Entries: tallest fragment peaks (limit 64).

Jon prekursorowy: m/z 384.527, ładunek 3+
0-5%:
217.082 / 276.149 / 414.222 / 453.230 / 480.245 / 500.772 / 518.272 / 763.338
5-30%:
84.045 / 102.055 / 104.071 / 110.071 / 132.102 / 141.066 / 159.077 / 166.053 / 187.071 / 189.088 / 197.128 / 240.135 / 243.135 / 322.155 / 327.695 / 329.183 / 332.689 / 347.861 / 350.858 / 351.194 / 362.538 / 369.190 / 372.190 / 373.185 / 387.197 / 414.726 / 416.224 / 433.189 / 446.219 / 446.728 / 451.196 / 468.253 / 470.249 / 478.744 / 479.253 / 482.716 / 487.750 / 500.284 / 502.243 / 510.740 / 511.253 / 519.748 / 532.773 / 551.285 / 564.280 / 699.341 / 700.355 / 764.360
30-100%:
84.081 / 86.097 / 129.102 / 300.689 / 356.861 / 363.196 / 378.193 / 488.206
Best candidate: SERDM[Oxidation]KKEL
Chance of being right: 0.90
Could also be: none close
Modifications: oxidation on M5
Molecular formula: C46H82N14O18S
Calculated mass: 1150.5652 Da
Share of listed intensity explained: 46%
Backbone bonds with an ion: 7 of 8
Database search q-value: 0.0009
Identified fragments: 84.045 imm. E-H2O | 84.081 imm. K-NH3 | 86.097 imm. L/I | 102.055 imm. E | 132.102 y1 | 189.088 a2 | 217.082 b2 | 243.135 y2-H2O | 300.689 y5-CH4SO^2+ | 332.689 y5^2+ | 363.196 parent-CH4SO^3+ | 373.185 b3 | 446.219 b7^2+ | 468.253 y7^2+ | 488.206 b4 | 500.772 y8-CH4SO^2+ | 510.740 b8^2+ | 532.773 y8^2+ | 699.341 b6-CH4SO | 763.338 b6

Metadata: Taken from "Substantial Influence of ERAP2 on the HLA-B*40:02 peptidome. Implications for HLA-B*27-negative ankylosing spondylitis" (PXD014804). The material is from Homo sapiens. Sample details: strain: HMy2.C1R transfected with HLA-B*40:02; material: B lymphoblastoid cells; extract: HLA class I-bound peptides (W6/32 immunoaffinity, acid elution). Was there a digestion step? No, the peptides were measured without protease treatment. Tandem mass spectra were obtained on Q Exactive by means of HCD fragmentation.